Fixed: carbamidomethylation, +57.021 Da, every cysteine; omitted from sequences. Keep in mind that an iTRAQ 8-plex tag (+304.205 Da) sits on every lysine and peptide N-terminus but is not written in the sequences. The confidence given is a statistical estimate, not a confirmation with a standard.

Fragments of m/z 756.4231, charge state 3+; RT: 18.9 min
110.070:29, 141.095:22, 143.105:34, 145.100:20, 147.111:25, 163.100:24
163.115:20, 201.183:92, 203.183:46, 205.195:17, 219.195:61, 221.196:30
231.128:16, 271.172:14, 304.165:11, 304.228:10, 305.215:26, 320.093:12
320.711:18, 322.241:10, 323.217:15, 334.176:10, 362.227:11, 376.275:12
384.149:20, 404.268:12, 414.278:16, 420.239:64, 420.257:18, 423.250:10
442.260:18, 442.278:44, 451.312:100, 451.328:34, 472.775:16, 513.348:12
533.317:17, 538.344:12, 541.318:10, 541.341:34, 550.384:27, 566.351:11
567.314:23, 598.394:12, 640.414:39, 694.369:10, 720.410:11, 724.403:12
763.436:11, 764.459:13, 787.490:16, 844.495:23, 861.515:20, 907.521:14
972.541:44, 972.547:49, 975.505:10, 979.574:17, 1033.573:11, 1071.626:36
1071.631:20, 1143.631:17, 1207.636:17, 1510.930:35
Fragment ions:
ion	m/z
y1	451.31
y2	550.38
b1	442.28
b2	541.34
b2++	271.17
b3	640.41
b3++	320.71
b4	787.49
b5	844.50
b6	972.55
b7	1071.63
a1	414.28
a2	513.35
internal VFG	304.17
internal DGM[Oxidation]	320.09
imm. H	110.07
intact tag	305.22
Possible identities: {"HVVFGQVIDGM[Oxidation]DVVK": "low", "HVVFGQVVEGM[Oxidation]DVVK": "very low"}
The evidence is split between these peptides.
Observed mass: 2266.247 Da

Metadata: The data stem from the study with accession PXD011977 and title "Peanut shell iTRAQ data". Sampled organism(s): Arachis hypogaea. Enzyme: trypsin. Spectra from TripleTOF 5600.